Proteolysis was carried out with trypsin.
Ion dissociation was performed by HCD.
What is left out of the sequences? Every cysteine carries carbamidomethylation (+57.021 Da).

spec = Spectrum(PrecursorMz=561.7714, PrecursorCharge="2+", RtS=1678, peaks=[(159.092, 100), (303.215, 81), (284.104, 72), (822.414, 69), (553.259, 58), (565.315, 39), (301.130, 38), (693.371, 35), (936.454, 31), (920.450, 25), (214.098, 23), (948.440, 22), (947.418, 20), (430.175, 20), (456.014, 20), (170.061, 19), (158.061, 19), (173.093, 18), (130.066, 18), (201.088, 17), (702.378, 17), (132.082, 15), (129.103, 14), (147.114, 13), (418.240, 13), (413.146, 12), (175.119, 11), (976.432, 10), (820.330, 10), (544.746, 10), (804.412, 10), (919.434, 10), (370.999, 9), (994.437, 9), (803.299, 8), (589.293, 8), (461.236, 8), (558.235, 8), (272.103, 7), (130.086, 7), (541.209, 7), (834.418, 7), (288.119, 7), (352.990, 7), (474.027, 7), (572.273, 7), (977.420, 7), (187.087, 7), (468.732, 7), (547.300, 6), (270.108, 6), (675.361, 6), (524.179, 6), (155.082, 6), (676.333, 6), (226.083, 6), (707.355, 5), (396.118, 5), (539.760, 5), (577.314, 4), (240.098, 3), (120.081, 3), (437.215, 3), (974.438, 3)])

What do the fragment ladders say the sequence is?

Since the precursor at m/z 561.7714 has charge 2+, its neutral mass is 1121.528 Da.

y series, reading in from the C-terminus, initial value water plus a proton (19.018):
y1 147.114: +128.096 = K
y2 303.215: +156.101 = R
y3 418.240: +115.025 = D
y4 565.315: +147.075 = F
y5 693.371: +128.056 = Q
y6 822.414: +129.043 = E
y7 936.454: +114.040 = N
MH+ - last y ion: 186.08 = W

b series | from N-terminus | start H+ (1.007):
b2 301.130: +300.123 = perhaps H + Y, or N + W (order unknown)
b3 430.175: +129.045 = E
b4 558.235: +128.060 = Q
b6 820.330: +262.095 = perhaps D + F, or M + M (order unknown)
b7 976.432: +156.102 = R
How far from the last b ion to MH+ minus water? 128.09 = K

The matching peptide is WNEQFDRK; 1121.525 Da is its calculated mass.

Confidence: very strong
Explained peaks: 159.092 = immonium W; 303.215 = y(2); 284.104 = b(2)-NH3; 822.414 = y(6); 553.259 = parent-NH3^2; 565.315 = y(4); 301.130 = b(2); 693.371 = y(5); 936.454 = y(7); 948.440 = a(7); 430.175 = b(3); 129.103 = y(1)-H2O; 147.114 = y(1); 418.240 = y(3); 413.146 = b(3)-NH3; 976.432 = b(7); 820.330 = b(6); 919.434 = y(7)-NH3; 803.299 = b(6)-NH3; 558.235 = b(4); 130.086 = y(1)-NH3; 541.209 = b(4)-NH3; 468.732 = y(7)^2; 547.300 = y(4)-H2O; 675.361 = y(5)-H2O; 120.081 = immonium F